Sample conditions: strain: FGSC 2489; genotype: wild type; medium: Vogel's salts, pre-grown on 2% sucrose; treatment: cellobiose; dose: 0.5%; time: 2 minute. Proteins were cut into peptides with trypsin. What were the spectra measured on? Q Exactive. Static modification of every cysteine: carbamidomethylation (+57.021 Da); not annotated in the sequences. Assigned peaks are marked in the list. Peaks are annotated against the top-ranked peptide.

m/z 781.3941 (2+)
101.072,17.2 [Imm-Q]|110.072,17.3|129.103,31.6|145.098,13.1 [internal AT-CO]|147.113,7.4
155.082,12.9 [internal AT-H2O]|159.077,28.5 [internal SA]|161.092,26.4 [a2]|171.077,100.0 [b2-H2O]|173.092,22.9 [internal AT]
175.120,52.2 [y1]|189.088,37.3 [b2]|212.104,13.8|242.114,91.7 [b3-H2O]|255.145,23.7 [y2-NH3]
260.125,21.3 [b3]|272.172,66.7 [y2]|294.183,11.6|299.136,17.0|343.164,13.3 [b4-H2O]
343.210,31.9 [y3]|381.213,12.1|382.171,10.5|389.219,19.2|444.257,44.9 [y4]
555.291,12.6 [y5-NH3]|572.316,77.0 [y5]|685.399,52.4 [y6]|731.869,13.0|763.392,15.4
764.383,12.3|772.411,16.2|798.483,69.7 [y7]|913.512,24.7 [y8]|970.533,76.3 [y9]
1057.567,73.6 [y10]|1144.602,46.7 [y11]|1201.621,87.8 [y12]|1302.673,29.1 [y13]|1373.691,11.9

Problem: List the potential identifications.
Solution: TSATGSSGDLIQTAPR
Posterior probability: 0.99

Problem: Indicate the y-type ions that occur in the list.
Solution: y1, y2, y3, y4, y5, y6, y7, y8, y9, y10, y11, y12 and y13.